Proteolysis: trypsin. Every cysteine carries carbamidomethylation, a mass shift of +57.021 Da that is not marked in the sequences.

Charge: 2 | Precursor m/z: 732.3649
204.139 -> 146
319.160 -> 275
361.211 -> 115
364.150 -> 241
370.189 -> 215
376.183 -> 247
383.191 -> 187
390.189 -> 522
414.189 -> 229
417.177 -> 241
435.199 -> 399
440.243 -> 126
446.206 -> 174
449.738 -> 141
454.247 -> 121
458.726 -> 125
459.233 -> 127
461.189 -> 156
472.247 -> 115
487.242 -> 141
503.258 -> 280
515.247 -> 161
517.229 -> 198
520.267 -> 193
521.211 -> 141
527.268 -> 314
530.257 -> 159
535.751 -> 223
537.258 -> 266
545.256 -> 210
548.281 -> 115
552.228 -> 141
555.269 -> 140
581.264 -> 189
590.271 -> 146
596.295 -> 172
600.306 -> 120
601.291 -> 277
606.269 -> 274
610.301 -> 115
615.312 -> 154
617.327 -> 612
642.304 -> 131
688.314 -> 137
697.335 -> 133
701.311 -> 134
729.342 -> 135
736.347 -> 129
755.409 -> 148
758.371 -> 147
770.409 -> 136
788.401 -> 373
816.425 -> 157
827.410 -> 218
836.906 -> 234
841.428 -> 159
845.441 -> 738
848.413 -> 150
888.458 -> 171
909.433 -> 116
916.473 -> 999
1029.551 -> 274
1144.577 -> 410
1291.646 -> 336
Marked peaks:
- y3, 319.16
- y6, 617.33
- y7, 845.44
- y8, 916.47
- y9, 1029.55
- y10, 1144.58
- y11, 1291.65
- b5, 548.28
- y6-NH3, 600.31
- y7-H2O, 827.41
- y8-H2O++, 449.74
- b4-H2O, 417.18
- b5-H2O, 530.26
- b6-H2O, 601.29
- internal TFD, 364.15
Peptide: ATFDLAK(succ)NLADGK
Certainty: probable
Also possible: -
Modified residues: succinylation on K7; Molecular formula: C64H102N16O23; Calculated mass: 1462.7304 Da; Precursor mass error: -10.3 ppm; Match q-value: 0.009; Neutral mass: 1462.715 Da; Residues whose order the peaks leave open: A1-T2, N8-A10, D11-K13